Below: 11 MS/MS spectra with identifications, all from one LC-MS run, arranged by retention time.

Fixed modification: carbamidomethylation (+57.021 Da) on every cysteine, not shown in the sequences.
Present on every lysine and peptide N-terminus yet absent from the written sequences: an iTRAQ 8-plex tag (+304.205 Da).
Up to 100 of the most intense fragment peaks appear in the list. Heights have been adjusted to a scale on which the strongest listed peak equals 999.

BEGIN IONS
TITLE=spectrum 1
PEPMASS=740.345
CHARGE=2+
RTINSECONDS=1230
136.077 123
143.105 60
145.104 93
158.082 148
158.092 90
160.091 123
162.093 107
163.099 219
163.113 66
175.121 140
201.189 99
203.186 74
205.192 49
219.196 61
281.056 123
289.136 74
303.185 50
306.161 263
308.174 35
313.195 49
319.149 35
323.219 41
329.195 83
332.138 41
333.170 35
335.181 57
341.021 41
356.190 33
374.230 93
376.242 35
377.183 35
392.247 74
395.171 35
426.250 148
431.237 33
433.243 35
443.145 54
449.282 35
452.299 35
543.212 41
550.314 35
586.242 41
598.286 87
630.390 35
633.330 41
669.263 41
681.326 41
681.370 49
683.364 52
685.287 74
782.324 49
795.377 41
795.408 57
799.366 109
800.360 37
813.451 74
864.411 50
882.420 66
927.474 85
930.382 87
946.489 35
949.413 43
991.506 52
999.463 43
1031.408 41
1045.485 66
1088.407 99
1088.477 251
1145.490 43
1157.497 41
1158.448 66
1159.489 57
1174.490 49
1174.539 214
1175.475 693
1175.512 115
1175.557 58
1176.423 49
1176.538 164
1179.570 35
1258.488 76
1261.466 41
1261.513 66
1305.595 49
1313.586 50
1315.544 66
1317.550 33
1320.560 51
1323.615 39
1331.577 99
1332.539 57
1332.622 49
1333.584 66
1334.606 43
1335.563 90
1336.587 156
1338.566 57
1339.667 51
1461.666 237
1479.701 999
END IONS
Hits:
* SGTMNSYEMR | firm, 99%
Formula: C53[13C]7H98N17[15N]O21S2 | Explained intensity: 29% | Protein match: Calpain-2 catalytic subunit (CAPN2, A0ABI7WJN4) | Position in protein: 619-628 | Residues the ladder does not order: G2-T3, M4-N5
What each peak is: 1479.701 (precursor), 306.161 (y2), 1174.539 (b8), 175.121 (y1), 136.077 (imm(Y)), 158.092 (y1-NH3), 930.382 (y7), 289.136 (y2-NH3), 392.247 (b1), 685.287 (y5), 882.420 (b6), 1045.485 (b7), 795.408 (b5), 864.411 (b6-H2O), 1305.595 (b9), 782.324 (y6-NH3), 1157.497 (b8-NH3), 550.314 (b3)

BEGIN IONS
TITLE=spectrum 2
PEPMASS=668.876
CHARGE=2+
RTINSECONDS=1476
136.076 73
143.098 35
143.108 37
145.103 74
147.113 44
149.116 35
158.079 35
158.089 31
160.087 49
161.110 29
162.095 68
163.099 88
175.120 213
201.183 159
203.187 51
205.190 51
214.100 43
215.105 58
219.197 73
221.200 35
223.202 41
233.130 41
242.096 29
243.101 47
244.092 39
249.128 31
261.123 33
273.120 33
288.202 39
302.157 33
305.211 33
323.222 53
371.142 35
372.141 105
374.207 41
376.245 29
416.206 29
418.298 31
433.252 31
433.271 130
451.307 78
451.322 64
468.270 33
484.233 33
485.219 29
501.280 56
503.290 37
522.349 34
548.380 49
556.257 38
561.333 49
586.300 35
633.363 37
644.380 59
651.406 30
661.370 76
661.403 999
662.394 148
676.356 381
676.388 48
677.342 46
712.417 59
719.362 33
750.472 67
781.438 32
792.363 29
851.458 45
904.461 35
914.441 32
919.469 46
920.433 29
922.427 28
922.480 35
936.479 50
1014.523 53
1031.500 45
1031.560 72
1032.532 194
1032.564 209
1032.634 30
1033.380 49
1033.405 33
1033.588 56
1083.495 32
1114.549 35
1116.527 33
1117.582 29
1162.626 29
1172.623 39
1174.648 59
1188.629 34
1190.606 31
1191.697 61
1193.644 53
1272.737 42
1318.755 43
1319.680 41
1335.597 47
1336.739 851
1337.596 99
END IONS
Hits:
* QQDPYLLR | good, 95%
Formula: C53[13C]7H97N16[15N]O17 | Explained intensity: 32% | Protein match: Transducin beta like 2 (TBL2, A0ABI8A5C6) | Position in protein: 315-322 | Residues the ladder does not order: P4-Y5
What each peak is: 661.403 (y5), 676.356 (b3), 175.120 (y1), 1032.532 (b6-NH3), 433.271 (b1), 136.076 (imm(Y)), 1031.560 (b6-H2O), 644.380 (y5-NH3), 936.479 (b5), 561.333 (b2), 374.207 (int. PYL), 288.202 (y2), 305.211 (cleaved tag), 1162.626 (b7)

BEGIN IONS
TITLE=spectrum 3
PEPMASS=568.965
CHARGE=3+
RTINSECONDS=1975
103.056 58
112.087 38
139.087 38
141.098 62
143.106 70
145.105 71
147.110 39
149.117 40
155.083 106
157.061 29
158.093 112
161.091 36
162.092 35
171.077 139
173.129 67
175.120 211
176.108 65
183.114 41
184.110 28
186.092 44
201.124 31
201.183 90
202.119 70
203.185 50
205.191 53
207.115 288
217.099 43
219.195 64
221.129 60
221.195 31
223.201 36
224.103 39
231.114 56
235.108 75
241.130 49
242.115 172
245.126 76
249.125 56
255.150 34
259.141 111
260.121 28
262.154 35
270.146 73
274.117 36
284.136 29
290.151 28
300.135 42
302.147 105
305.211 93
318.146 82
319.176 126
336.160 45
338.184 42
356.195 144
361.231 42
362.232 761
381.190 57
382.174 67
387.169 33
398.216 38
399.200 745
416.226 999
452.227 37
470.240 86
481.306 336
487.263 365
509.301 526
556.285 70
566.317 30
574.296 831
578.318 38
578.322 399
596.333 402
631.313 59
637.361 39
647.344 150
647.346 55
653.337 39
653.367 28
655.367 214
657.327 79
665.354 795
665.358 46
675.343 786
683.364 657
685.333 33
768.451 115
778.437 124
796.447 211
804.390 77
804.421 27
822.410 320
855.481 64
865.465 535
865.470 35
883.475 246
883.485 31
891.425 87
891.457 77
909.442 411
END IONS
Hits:
* GFSSLSFTSAPGSR | firm, 99%
Formula: C68[13C]7H117N20[15N]O24 | Explained intensity: 71% | Protein match: Keratin, type II cytoskeletal 8 (KRT8, A0ABI8AMH6) | Position in protein: 58-71 | Residues the ladder does not order: none
What each peak is: 416.226 (y4), 574.296 (y6), 675.343 (y7), 362.232 (b1), 399.200 (y4-NH3), 683.364 (b4), 509.301 (b2), 909.442 (y9), 596.333 (b3), 578.322 (b3-H2O), 487.263 (y5), 481.306 (a2), 822.410 (y8), 207.115 (int. FS-CO), 655.367 (a4), 796.447 (b5), 175.120 (y1), 242.115 (int. PGS), 319.176 (y3), 778.437 (b5-H2O), 768.451 (a5), 158.093 (y1-NH3), 155.083 (int. PG), 302.147 (y3-NH3), 305.211 (cleaved tag), 891.425 (y9-H2O), 470.240 (y5-NH3), 657.327 (y7-H2O), 804.390 (y8-H2O), 245.126 (y2-NH3), 235.108 (int. FS), 556.285 (y6-H2O), 173.129 (int. SL-CO), 221.129 (int. FT-CO), 231.114 (int. FT-H2O), 249.125 (int. FT), 665.358 (b4-H2O), 217.099 (int. FS-H2O), 183.114 (int. SL-H2O), 224.103 (int. PGS-H2O), 112.087 (imm(R-NH3)), 398.216 (y4-H2O), 865.470 (b6-H2O), 262.154 (y2), 883.485 (b6), 201.124 (int. SL)

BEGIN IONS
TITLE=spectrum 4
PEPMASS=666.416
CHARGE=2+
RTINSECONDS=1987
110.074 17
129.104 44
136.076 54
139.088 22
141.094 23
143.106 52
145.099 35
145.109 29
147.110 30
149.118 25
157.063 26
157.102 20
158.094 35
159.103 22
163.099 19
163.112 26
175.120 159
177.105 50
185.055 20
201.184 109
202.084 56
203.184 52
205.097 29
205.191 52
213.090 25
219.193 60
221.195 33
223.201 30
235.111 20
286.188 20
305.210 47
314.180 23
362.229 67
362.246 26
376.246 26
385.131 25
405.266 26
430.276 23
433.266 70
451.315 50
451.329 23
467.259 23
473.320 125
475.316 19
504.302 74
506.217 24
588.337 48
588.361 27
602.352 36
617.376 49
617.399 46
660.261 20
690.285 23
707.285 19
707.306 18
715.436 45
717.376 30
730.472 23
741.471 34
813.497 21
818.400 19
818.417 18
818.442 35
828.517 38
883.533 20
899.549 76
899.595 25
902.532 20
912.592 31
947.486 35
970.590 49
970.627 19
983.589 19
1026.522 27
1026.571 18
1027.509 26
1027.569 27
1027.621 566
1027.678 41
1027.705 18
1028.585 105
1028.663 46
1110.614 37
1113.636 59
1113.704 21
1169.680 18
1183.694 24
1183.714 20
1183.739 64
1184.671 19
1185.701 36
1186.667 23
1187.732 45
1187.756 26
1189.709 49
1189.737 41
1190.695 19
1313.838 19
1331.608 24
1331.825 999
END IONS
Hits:
* GAALITAVGVR | good, 90%
Formula: C52[13C]7H106N17[15N]O16 | Explained intensity: 18% | Protein match: hexokinase (HK1, A0ABI7Y7U3) | Position in protein: 1039-1049 | Residues the ladder does not order: T6-A7, V8-V10
What each peak is: 175.120 (y1), 899.549 (y9), 504.302 (b3), 433.266 (b2), 362.229 (b1), 970.590 (y10), 617.376 (b4), 305.210 (cleaved tag), 715.436 (y7), 828.517 (y8), 602.352 (y6), 158.094 (y1-NH3), 405.266 (a2), 314.180 (y3-NH3), 430.276 (y4), 730.472 (b5), 813.497 (b6-H2O), 902.532 (b7), 983.589 (b8-H2O)

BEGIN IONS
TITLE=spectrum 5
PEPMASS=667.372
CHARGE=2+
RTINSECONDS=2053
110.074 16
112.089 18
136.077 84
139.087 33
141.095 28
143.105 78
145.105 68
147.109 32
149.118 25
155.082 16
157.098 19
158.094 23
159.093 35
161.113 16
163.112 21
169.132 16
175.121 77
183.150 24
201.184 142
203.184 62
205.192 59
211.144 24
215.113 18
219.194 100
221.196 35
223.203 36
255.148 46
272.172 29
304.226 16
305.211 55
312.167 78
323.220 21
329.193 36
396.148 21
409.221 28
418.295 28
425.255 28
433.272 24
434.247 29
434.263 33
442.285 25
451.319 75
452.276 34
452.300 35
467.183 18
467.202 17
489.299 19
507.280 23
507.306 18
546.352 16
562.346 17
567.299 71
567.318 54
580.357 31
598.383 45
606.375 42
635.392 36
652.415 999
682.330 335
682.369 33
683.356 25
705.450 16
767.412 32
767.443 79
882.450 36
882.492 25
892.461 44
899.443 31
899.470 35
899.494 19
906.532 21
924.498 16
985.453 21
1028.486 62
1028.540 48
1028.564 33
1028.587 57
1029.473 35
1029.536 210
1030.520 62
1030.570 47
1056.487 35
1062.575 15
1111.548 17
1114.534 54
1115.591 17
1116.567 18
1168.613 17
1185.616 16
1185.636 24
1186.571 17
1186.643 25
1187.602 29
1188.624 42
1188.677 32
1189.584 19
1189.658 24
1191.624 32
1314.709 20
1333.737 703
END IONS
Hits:
* FDDPLLGPR | firm, 99%
Formula: C54[13C]7H96N15[15N]O17 | Explained intensity: 48% | Protein match: leucine--tRNA ligase (LARS1, A0ABI7Y1U2) | Position in protein: 1118-1126 | Residues the ladder does not order: P4-L5
What each peak is: 652.415 (y6), 1333.737 (precursor), 682.330 (b3), 767.443 (y7), 312.167 (y3-NH3), 175.121 (y1), 567.299 (b2), 305.211 (cleaved tag), 255.148 (y2-NH3), 892.461 (b5), 635.392 (y6-NH3), 329.193 (y3), 452.276 (b1), 272.172 (y2), 425.255 (y4-NH3), 442.285 (y4), 158.094 (y1-NH3), 1062.575 (b7)

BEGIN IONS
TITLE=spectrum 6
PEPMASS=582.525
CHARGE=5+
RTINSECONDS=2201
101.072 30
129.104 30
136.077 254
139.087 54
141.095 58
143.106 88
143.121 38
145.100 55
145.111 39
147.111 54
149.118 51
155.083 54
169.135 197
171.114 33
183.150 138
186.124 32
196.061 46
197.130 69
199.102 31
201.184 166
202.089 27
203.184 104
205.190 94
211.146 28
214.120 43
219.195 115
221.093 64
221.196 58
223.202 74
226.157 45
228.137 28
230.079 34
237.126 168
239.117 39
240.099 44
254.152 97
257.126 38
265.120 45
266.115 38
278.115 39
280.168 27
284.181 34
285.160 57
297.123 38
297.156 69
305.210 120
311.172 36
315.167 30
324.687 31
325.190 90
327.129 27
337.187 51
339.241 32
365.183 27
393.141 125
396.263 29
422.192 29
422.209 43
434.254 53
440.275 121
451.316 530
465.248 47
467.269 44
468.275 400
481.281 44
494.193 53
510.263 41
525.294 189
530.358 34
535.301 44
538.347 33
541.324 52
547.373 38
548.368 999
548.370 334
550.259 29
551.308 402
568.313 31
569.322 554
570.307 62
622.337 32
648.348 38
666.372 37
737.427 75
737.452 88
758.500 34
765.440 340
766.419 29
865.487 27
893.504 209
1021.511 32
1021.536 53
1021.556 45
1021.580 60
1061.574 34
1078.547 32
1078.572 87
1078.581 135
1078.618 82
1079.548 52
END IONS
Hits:
* YTPVQQGPVGINVTYGGDPIPK | good, 90%
Formula: C119[13C]14H210N32[15N]2O38 | Explained intensity: 44% | Protein match: Calponin-homology (CH) domain-containing protein (FLNA, A0ABI7VSR4) | Position in protein: 937-958 | Residues the ladder does not order: P8-D18, P19-I20
What each peak is: 569.322 (b2), 451.316 (y1), 551.308 (b2-H2O), 468.275 (b1), 765.440 (b4), 548.370 (y2), 136.077 (imm(Y)), 893.504 (b5), 1078.581 (b7), 393.141 (int. YGGD), 440.275 (a1), 305.210 (cleaved tag), 737.452 (a4), 297.156 (int. NVT-H2O), 541.324 (a2), 1021.556 (b6), 510.263 (int. PVQQG), 278.115 (int. YGG), 666.372 (b3), 311.172 (int. GPVG), 758.500 (y4), 530.358 (y2-H2O), 315.167 (int. NVT), 327.129 (int. GGDP)

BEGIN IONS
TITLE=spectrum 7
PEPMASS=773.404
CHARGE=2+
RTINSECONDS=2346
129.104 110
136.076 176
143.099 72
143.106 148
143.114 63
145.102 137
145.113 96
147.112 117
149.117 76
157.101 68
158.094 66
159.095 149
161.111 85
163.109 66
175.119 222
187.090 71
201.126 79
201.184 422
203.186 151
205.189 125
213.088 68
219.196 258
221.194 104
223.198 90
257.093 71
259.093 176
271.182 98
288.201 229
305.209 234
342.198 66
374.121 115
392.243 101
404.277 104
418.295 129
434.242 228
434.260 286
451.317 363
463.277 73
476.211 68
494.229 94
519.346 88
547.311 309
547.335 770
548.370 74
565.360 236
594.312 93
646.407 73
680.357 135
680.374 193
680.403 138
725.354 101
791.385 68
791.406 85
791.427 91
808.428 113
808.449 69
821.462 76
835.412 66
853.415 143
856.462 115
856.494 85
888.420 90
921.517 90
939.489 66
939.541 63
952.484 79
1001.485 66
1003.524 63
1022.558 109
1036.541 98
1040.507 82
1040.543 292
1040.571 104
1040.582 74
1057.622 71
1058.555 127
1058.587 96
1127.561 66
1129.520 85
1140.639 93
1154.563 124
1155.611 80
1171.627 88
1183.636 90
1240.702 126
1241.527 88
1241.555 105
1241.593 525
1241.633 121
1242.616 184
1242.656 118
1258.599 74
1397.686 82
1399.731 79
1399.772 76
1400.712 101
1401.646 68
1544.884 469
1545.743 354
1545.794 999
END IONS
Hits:
* SAMMYIQELR | good, 90%
Formula: C60[13C]7H112N17[15N]O19S2 | Explained intensity: 22% | Protein match: Diaphanous related formin 1 (DIAPH1, A0ABI8AE15) | Position in protein: 144-153 | Residues the ladder does not order: I6-E8
What each peak is: 1545.794 (precursor), 1241.593 (b8-NH3), 305.209 (cleaved tag), 288.201 (y2), 175.119 (y1), 136.076 (imm(Y)), 1154.563 (y9), 392.243 (b1), 725.354 (b4), 594.312 (b3), 888.420 (b5), 952.484 (y7), 1258.599 (b8), 463.277 (b2), 158.094 (y1-NH3)

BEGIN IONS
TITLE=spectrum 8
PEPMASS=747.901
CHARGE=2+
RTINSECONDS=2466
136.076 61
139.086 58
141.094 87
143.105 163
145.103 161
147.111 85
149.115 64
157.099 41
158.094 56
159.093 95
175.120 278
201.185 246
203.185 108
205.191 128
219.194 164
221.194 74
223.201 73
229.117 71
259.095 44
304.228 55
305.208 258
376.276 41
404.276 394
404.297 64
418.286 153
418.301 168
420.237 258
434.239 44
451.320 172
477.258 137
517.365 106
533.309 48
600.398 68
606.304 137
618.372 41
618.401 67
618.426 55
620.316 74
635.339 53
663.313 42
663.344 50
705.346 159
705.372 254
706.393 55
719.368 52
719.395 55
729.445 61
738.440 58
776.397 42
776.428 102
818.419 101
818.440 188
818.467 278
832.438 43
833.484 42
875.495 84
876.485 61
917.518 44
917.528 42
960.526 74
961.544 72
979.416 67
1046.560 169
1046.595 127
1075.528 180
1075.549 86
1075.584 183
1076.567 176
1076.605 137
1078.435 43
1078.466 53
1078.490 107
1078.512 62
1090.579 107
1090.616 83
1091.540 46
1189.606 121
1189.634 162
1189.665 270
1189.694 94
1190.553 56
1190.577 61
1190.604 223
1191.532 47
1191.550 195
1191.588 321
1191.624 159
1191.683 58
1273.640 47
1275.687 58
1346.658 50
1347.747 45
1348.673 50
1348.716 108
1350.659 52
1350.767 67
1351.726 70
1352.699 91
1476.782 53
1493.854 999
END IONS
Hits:
* DGWLVWTGTR | good, 90%
Formula: C62[13C]7H103N18[15N]O18 | Explained intensity: 13% | Protein match: Coronin (LOC101093982, A0ABI7WHQ9) | Position in protein: 215-224 | Residues the ladder does not order: T7-T9
What each peak is: 175.120 (y1), 420.237 (b1), 1075.584 (y9), 477.258 (b2), 776.428 (b4), 159.093 (imm(W)), 875.495 (b5), 620.316 (y5), 158.094 (y1-NH3), 719.395 (y6), 635.339 (a3), 663.344 (b3), 434.239 (y4)

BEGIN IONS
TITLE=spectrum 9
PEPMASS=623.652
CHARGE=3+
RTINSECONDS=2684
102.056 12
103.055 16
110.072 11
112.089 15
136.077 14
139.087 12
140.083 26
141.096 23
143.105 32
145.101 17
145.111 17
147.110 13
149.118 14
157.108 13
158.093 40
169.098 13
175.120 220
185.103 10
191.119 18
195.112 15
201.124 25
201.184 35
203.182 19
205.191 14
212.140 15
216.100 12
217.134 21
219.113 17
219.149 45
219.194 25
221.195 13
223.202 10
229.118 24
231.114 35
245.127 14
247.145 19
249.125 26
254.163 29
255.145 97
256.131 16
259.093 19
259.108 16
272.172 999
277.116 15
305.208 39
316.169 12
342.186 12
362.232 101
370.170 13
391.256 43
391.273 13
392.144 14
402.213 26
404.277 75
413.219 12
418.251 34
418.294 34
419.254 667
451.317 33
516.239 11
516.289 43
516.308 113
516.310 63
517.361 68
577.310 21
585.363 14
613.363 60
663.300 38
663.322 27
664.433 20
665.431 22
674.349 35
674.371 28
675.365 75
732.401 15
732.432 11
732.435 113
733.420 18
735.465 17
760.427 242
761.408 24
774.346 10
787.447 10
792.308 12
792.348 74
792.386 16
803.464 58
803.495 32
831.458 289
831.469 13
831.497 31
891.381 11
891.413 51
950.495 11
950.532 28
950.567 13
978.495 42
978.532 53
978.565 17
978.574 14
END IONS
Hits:
* GGPPFAFVEFEDPR | firm, 99%
Formula: C81[13C]7H125N20[15N]O24 | Explained intensity: 64% | Protein match: RRM domain-containing protein (SRSF1, A0ABI7ZQ09) | Position in protein: 52-65 | Residues the ladder does not order: E11-D12
What each peak is: 272.172 (y2), 419.254 (b2), 760.427 (b5), 175.120 (y1), 516.308 (b3), 362.232 (b1), 255.145 (y2-NH3), 792.348 (y6), 613.363 (b4), 803.464 (a6), 978.532 (b7), 891.413 (y7), 219.149 (int. FV-CO), 391.256 (a2), 158.093 (y1-NH3), 663.300 (y5), 254.163 (y2-H2O), 950.532 (a7), 201.124 (int. VE-CO), 229.118 (int. VE), 217.134 (int. PF-CO), 247.145 (int. FV), 191.119 (int. FA-CO), 219.113 (int. FA), 259.108 (int. EF-H2O), 195.112 (int. PP), 277.116 (int. EF), 245.127 (int. PF), 585.363 (a4), 392.144 (int. FED), 157.108 (y1-H2O), 370.170 (y3-NH3), 831.469 (b6), 413.219 (int. PPFA), 102.056 (imm(E)), 732.432 (a5), 516.239 (y4), 774.346 (y6-H2O)

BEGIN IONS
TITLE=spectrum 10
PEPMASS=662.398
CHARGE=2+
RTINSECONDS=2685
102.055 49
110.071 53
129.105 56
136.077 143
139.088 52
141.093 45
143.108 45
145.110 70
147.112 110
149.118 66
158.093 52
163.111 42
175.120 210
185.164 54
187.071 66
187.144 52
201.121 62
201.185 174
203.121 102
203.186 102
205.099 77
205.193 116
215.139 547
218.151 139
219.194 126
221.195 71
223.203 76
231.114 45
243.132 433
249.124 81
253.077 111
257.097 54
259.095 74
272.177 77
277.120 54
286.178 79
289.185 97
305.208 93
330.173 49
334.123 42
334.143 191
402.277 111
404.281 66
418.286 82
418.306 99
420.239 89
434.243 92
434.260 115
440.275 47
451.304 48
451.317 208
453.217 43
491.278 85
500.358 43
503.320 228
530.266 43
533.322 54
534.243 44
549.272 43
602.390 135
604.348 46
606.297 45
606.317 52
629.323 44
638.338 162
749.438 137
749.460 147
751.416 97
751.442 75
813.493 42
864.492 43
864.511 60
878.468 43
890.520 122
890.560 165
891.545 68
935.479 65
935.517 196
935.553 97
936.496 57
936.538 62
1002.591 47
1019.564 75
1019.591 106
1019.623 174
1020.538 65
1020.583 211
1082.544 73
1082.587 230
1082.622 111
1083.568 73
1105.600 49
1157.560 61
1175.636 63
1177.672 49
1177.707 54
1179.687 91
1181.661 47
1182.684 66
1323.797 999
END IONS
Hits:
* EGFILALTR | good, 90%
Formula: C54[13C]7H102N15[15N]O16 | Explained intensity: 20% | Protein match: N-acetyl-D-glucosamine kinase (NAGK, A0ABI7XNZ7) | Position in protein: 304-312 | Residues the ladder does not order: L7-T8
What each peak is: 1323.797 (precursor), 175.120 (y1), 890.560 (y8), 638.338 (b3), 434.260 (b1), 935.553 (b6), 491.278 (b2), 751.442 (b4), 864.511 (b5), 158.093 (y1-NH3), 102.055 (imm(E))

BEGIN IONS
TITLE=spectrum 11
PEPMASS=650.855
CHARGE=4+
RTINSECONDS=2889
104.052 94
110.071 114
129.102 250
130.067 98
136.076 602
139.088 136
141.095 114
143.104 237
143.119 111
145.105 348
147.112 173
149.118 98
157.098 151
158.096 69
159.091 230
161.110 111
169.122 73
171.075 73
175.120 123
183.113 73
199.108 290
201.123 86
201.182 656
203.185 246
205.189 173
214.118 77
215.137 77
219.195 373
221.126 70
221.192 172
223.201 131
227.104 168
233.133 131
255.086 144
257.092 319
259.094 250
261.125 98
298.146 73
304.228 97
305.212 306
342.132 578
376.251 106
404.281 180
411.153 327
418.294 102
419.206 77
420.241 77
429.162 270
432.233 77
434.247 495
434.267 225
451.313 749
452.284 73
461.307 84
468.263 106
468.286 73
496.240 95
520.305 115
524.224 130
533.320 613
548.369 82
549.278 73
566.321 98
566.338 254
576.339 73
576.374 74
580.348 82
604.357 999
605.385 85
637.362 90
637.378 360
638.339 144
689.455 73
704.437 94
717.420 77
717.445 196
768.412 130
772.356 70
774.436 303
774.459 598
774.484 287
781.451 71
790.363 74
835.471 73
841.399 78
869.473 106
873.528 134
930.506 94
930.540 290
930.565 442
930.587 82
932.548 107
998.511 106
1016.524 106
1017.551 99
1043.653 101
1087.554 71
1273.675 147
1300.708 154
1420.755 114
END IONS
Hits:
* EVALGVGIPEDSIFTMADK | firm, 99%
Formula: C102[13C]14H190N26[15N]2O36S | Explained intensity: 32% | Protein match: Protein AMBP (AMBP, E1CJT2) | Position in protein: 167-185 | Residues the ladder does not order: P9-I13
What each peak is: 604.357 (b3), 451.313 (y1), 533.320 (b2), 774.459 (b5), 434.247 (b1), 930.565 (b7), 637.378 (y3), 305.212 (cleaved tag), 566.338 (y2), 717.445 (b4), 873.528 (b6), 768.412 (y4), 998.511 (y6-H2O), 1016.524 (y6), 869.473 (y5), 1043.653 (b8), 104.052 (imm(M)), 214.118 (int. GVG), 576.374 (a3)

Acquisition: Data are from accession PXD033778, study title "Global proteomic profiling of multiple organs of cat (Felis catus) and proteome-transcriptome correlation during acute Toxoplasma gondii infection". The specimen is from Felis catus. Cats were orally infected with Toxoplasma gondii PRU cysts or given PBS, and six organs were harvested on day 7 post-infection. iTRAQ 8-plex proteomics compared infected and control cats in each organ. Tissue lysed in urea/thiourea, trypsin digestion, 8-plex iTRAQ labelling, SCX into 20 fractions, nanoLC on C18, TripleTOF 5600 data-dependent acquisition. Recorded for this sample: time: 7 days post-infection. Protease for the digest: trypsin. Acquisition was done on TripleTOF 5600.